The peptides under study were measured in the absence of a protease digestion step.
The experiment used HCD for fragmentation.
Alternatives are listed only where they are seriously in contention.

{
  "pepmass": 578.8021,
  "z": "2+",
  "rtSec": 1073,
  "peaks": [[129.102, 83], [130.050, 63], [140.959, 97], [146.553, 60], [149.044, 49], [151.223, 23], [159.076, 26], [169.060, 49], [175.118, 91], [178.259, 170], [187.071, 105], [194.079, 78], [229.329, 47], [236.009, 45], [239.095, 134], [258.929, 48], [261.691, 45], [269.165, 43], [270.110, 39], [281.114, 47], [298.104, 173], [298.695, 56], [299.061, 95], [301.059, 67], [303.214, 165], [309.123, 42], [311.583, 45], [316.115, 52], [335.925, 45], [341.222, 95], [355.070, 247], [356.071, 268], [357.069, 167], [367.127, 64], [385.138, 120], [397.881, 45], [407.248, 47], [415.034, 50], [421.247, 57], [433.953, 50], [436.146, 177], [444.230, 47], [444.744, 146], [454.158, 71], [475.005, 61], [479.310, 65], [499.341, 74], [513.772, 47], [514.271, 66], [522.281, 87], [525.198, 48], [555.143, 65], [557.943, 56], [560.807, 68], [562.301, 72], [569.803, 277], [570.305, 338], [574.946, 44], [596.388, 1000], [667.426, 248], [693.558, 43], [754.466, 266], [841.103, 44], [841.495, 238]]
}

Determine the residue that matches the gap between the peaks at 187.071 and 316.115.
Gap of 129.044 observed, consistent with residue mass 129.043 for glutamate (E).

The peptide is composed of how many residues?
Number of residues: 11.

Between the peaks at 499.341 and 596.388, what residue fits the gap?
The gap amounts to 97.047; the matching residue is proline (P) at residue mass 97.053.

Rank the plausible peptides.
EGESSAPPRKV
Estimated confidence: 0.99
Other candidates: n/a

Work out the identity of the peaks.
159.076  a2
169.060  b2-H2O
187.071  b2
298.104  b3-H2O
298.695  y5++
316.115  b3
385.138  b4-H2O
421.247  y8++
479.310  int. PPRK
499.341  y4
514.271  y10++
569.803  precursor-H2O++
570.305  precursor-H2O++ 13C
596.388  y5
667.426  y6
754.466  y7
841.495  y8

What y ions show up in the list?
y4, y5, y6, y7, y8 and y10.

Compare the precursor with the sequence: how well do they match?
The deviation from the calculated m/z of 578.8015 is +1.1 ppm.

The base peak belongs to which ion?
It is y5 at m/z 596.388: the last 5 residues (PPRKV), charge 1+.

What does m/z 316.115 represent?
Peak at m/z 316.115, assigned b3: the first 3 residues (EGE), charge 1+.